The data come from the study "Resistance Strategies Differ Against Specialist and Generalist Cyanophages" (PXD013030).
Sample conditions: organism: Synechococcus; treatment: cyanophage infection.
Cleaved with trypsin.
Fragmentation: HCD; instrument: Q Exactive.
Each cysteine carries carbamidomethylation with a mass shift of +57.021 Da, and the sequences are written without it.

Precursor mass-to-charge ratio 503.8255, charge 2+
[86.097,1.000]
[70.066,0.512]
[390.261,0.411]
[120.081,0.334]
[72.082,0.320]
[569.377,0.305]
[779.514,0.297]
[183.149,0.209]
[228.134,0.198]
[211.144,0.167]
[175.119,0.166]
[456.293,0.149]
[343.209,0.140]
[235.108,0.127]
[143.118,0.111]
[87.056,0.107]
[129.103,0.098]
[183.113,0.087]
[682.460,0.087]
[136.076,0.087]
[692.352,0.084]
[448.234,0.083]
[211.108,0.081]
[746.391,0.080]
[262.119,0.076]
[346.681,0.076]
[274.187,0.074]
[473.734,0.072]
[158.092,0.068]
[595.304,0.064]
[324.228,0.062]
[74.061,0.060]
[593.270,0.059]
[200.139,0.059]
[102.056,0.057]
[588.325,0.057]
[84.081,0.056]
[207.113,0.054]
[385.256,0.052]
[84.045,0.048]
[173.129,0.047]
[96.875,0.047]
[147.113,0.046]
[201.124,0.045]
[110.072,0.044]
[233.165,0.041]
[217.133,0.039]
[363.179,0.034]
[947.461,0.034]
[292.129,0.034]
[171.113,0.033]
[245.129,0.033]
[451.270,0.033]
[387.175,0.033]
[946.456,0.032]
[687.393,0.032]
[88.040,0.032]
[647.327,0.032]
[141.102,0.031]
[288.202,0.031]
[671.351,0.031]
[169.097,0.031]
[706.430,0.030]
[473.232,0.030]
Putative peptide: LNPLLLPAR
ID confidence: confident, 99%
Modified residues: none; Calculated mass: 1005.6335 Da; Mass error: +2.9 ppm; Bonds covered: 6 of 8
Assignments:
* 70.066 = imm(P)
* 86.097 = imm(L/I)
* 87.056 = imm(N)
* 141.102 = PA-CO internal
* 158.092 = y1-NH3
* 169.097 = PA internal
* 175.119 = y1
* 183.149 = PL-CO internal
* 200.139 = a2
* 211.108 = b2-NH3
* 211.144 = PL internal
* 228.134 = b2
* 324.228 = PLL internal
* 343.209 = y3
* 390.261 = y7++
* 456.293 = y4
* 569.377 = y5
* 682.460 = y6
* 779.514 = y7